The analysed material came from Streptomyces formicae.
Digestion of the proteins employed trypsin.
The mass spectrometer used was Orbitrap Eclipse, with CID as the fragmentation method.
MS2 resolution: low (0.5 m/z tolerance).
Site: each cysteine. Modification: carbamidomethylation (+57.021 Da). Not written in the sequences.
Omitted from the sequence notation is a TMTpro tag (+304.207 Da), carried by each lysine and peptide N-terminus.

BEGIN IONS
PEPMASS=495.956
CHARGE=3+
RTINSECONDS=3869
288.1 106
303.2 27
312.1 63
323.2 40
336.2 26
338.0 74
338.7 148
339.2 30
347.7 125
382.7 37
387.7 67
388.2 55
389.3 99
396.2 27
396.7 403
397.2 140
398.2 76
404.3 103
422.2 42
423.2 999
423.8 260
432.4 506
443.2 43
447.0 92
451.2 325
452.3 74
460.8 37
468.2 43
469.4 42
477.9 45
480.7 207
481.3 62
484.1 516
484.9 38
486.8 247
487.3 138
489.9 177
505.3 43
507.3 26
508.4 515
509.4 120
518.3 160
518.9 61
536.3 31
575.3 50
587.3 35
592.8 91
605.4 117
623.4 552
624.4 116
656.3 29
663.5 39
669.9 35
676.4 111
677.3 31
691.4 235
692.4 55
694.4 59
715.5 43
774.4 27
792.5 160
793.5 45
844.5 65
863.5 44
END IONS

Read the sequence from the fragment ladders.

Precursor neutral mass is 1484.846 Da (m/z 495.956, charge state 3+).

y series, reading in from the C-terminus, initial value water plus a proton (19.018):
y1 451.2: +432.2 = K(+304.21)
y2 508.4: +57.2 = G
y3 623.4: +115.0 = D
y4 694.4: +71.0 = A
Subtract the last y ion from the whole peptide (MH+): 791.5 = residues not identified by this step

b-ion ladder, read starting at the N-terminus, from a single proton (1.007):
b1 404.3: +403.3 = V with the terminal +304.21
b2 505.3: +101.0 = T
b3 691.4: +186.1 = W
b4 792.5: +101.1 = T
b5 863.5: +71.0 = A
Last b ion to whole peptide (MH+, less water): 604.3 = residues not identified by this step

So the match is VTWTADGK, and its mass works out to 1484.848 Da.

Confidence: 99%
Ions assigned:
m/z 338.7: y(4)-H2O++
m/z 347.7: y(4)++
m/z 389.3: y(5)-H2O++
m/z 396.7: b(4)++
m/z 404.3: b(1)
m/z 423.2: b(5)-H2O++
m/z 432.4: b(5)++
m/z 451.2: y(1)
m/z 452.3: y(1) M+1
m/z 487.3: b(2)-H2O
m/z 505.3: b(2)
m/z 508.4: y(2)
m/z 509.4: y(2) M+1
m/z 518.3: b(7)++
m/z 605.4: y(3)-H2O
m/z 623.4: y(3)
m/z 624.4: y(3) M+1
m/z 663.5: a(3)
m/z 676.4: y(4)-H2O
m/z 677.3: y(4)-H2O M+1
m/z 691.4: b(3)
m/z 692.4: b(3) M+1
m/z 694.4: y(4)
m/z 774.4: b(4)-H2O
m/z 792.5: b(4)
m/z 793.5: b(4) M+1
m/z 863.5: b(5)